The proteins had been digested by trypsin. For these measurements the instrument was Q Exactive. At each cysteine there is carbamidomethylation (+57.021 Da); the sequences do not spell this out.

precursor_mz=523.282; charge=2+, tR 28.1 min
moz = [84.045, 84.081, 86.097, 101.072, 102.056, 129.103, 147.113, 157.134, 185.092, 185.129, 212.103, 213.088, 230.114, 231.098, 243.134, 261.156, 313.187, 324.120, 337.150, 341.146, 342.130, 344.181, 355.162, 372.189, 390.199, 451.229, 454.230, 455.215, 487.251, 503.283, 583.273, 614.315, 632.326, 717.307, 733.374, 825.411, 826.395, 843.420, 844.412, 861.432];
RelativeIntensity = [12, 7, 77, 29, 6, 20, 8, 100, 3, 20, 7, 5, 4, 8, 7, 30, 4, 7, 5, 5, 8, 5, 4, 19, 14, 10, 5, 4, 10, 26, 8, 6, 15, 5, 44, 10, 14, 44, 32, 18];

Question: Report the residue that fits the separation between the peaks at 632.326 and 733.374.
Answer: With a residue mass of 101.048, threonine (T) matches the gap of 101.048.

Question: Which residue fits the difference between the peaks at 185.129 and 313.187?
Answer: The step is 128.058; glutamine (Q) has residue mass 128.059 and matches it.

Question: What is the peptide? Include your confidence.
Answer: AIQTELENK
Chance of being right: 99%

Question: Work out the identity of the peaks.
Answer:
84.045 E-18 immonium
84.081 K-17 immonium
86.097 L/I immonium
101.072 Q immonium
102.056 E immonium
129.103 y1-18
147.113 y1
157.134 a2
185.129 b2
212.103 internal-QT-18
213.088 internal-TE-18
230.114 internal-QT
231.098 internal-TE
243.134 internal-EL
261.156 y2
313.187 b3
344.181 internal-TEL
372.189 y3-18
390.199 y3
503.283 y4
614.315 y5-18
632.326 y5
733.374 y6
843.420 y7-18
844.412 y7-17
861.432 y7

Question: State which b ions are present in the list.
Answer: b2 and b3.

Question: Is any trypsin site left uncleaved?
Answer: Zero missed sites.